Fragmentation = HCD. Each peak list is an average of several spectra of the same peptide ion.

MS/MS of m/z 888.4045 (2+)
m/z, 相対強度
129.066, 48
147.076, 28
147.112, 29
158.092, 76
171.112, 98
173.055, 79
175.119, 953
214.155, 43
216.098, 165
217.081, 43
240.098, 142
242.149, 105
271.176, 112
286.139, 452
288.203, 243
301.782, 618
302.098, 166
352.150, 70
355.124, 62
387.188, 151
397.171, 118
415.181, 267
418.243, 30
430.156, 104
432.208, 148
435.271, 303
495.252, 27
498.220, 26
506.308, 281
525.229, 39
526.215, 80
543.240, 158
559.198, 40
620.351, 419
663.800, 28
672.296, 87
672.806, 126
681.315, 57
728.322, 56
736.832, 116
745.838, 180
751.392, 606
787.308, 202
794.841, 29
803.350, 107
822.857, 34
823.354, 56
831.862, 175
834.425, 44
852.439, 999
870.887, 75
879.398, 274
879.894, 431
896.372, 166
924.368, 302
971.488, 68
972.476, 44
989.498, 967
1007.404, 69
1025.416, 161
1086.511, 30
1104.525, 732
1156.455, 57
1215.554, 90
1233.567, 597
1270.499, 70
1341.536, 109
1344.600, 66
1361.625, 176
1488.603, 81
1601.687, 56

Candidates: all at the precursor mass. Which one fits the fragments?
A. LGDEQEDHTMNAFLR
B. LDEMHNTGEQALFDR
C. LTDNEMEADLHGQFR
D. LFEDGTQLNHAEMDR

A, LGDEQEDHTMNAFLR. Matched b and y ion counts: 28 for A, 3 for B, 4 for C and 3 for D.

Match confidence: 99%
Labelled peaks: 175.119 -> y1; 288.203 -> y2; 435.271 -> y3; 506.308 -> y4; 620.351 -> y5; 751.392 -> y6; 852.439 -> y7; 989.498 -> y8; 495.252 -> y8^2+; 1104.525 -> y9; 1233.567 -> y10; 1361.625 -> y11; 681.315 -> y11^2+; 745.838 -> y12^2+; 803.350 -> y13^2+; 831.862 -> y14^2+; 171.112 -> b2; 286.139 -> b3; 415.181 -> b4; 543.240 -> b5; 787.308 -> b7; 924.368 -> b8; 1025.416 -> b9; 1156.455 -> b10; 1270.499 -> b11; 1341.536 -> b12; 1488.603 -> b13; 1601.687 -> b14; 158.092 -> y1-NH3; 271.176 -> y2-NH3; 418.243 -> y3-NH3; 834.425 -> y7-H2O; 971.488 -> y8-H2O; 972.476 -> y8-NH3; 1086.511 -> y9-H2O; 1215.554 -> y10-H2O; 1344.600 -> y11-NH3; 672.806 -> y11-NH3^2+; 736.832 -> y12-H2O^2+; 794.841 -> y13-NH3^2+; 822.857 -> y14-H2O^2+; 823.354 -> y14-NH3^2+; 397.171 -> b4-H2O; 525.229 -> b5-H2O; 526.215 -> b5-NH3; 1007.404 -> b9-H2O; 387.188 -> a4; 896.372 -> a8; 879.398 -> precursor-H2O^2+; 879.894 -> precursor-NH3^2+; 173.055 -> internal GD; 302.098 -> internal GDE; 430.156 -> internal GDEQ